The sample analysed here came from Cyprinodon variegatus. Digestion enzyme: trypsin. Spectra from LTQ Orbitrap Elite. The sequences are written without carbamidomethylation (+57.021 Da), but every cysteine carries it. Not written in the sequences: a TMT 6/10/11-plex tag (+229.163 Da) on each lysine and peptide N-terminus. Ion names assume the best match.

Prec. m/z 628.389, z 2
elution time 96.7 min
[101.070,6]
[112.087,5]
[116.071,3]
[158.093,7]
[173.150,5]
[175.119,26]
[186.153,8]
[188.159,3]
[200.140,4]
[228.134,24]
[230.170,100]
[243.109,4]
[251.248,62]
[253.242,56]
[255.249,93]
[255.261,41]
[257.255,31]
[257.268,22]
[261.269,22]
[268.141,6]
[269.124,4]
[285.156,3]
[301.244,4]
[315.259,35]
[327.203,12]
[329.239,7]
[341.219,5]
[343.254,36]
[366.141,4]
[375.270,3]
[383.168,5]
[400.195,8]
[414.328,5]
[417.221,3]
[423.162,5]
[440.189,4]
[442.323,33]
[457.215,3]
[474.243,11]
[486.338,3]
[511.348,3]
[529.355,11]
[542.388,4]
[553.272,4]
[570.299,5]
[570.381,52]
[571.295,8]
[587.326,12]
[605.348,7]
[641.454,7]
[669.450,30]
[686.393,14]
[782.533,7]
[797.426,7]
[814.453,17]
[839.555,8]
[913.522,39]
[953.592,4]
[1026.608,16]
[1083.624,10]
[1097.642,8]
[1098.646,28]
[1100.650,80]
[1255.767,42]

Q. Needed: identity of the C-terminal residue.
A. R, arginine.

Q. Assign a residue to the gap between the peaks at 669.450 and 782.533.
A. Here the gap is 113.083, a match for leucine or isoleucine (L/I) with its residue mass of 113.084.

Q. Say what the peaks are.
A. 175.119 -> y1 +R, 417.221 -> y3 +NQ, 474.243 -> y4 +G, 587.326 -> y5 +L, 686.393 -> y6 +V, 814.453 -> y7 +Q, 913.522 -> y8 +V, 343.254 -> b1 +I, 442.323 -> b2 +V, 570.381 -> b3 +Q, 669.450 -> b4 +V, 782.533 -> b5 +L, 839.555 -> b6 +G, 953.592 -> b7 +N, 158.093 -> y1-17, 400.195 -> y3-17, 457.215 -> y4-17, 570.299 -> y5-17, 797.426 -> y7-17, 315.259 -> a1, 414.328 -> a2, 542.388 -> a3, 641.454 -> a4, 1255.767 -> precursor, 285.156 -> internal-LGN, 327.203 -> internal-VQV, 341.219 -> internal-QVL, 101.070 -> immonium Q, 112.087 -> immonium R-17, 230.170 -> intact tag

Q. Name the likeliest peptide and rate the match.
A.
1. IVQVLGNQR (firm)